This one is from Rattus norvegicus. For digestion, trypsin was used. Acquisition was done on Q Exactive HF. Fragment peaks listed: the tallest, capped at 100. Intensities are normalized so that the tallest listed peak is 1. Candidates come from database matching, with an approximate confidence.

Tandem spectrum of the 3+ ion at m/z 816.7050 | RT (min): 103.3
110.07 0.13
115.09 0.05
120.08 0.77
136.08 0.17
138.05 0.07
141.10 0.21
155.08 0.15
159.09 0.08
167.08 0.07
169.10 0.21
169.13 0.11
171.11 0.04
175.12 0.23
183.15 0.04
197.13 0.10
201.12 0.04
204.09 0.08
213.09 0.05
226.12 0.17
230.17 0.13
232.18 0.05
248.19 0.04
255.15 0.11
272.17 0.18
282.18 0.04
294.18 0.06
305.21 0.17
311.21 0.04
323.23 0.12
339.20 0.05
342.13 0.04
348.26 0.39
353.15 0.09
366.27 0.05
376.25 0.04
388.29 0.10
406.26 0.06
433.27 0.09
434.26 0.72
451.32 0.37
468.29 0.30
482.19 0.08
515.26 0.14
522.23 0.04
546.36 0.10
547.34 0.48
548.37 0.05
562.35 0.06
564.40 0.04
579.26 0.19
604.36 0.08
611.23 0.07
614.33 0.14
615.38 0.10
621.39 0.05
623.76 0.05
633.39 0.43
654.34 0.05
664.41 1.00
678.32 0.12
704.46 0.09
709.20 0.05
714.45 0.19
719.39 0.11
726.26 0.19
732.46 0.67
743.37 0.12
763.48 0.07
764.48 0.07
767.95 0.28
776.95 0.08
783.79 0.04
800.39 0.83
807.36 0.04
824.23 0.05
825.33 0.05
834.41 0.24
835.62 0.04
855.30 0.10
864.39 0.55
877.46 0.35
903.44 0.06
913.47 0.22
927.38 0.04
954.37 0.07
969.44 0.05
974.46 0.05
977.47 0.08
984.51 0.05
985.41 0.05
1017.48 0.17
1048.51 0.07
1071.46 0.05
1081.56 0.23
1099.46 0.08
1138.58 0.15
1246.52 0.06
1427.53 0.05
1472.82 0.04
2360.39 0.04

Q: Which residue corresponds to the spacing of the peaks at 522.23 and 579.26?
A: Measured gap 57.03 versus residue mass 57.02: a match to glycine (G).

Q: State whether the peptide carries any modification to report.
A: Yes. Present: a TMTpro tag on the N-terminus, trioxidation on C6 and oxidation on M19.

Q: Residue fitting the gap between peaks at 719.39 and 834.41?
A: Here the gap is 115.02, a match for aspartate (D) with its residue mass of 115.03.

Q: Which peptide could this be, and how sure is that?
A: (+304.21)-ELGDDC(+47.98)NFGPALGEVGEAM(+15.99)R
Assignment confidence: very likely, 90%
Runners-up: nothing close

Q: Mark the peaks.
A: y8-CH4SO (800.39), immonium F (120.08), b1 (434.26), y8 (864.39), b2 (547.34), b5 (834.41), y1 (175.12), y11-CH4SO (1081.56), y9-CH4SO (913.47), y5 (579.26), int GPA (226.12), tag ion (305.21), y12-CH4SO (1138.58), y5-CH4SO (515.26), y6-CH4SO (614.33), y6 (678.32), y7-CH4SO (743.37), b4 (719.39), y9 (977.47), b7 (1099.46), b3 (604.36), y10 (1048.51), a1 (406.26), b8 (1246.52), b6 (985.41), a7 (1071.46), y10-CH4SO (984.51), int GPAL (339.20), y7 (807.36), y4 (522.23), int PAL (282.18)